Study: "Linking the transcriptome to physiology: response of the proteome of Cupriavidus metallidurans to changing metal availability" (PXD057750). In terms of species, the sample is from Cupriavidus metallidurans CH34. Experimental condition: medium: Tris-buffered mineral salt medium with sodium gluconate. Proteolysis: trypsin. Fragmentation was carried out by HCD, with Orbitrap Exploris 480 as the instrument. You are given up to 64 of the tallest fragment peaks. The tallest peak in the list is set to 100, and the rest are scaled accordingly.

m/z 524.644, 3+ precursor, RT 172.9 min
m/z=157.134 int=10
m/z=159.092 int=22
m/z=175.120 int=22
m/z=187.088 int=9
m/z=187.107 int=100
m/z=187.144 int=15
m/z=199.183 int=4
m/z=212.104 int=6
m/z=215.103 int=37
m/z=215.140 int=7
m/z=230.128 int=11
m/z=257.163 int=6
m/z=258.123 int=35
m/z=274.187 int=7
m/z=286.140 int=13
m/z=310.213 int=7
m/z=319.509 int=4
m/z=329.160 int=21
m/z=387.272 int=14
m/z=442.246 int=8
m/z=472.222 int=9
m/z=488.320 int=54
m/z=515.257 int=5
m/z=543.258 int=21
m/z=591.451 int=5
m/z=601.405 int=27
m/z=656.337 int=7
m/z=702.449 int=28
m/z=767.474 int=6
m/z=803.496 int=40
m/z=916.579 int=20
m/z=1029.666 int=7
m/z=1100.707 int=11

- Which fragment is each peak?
  187.107 is a2; 488.320 is y4; 803.496 is y7; 215.103 is b2; 258.123 is int. AW; 702.449 is y6; 601.405 is y5; 159.092 is imm(W); 175.120 is y1; 543.258 is b5; 329.160 is int. AWA; 916.579 is y8; 187.144 is int. IT-CO; 387.272 is y3; 286.140 is b3; 230.128 is int. AW-CO; 1100.707 is y10; 472.222 is b4; 442.246 is int. AWAI; 215.140 is int. IT; 656.337 is b6; 1029.666 is y9; 274.187 is y2; 257.163 is y2-NH3

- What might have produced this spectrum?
  DVAWAIITTITLVR - very high

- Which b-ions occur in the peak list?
  b2, b3, b4, b5 and b6.

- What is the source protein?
  Probable cytosol aminopeptidase (pepA, Q1LJJ6), residues 129 to 142.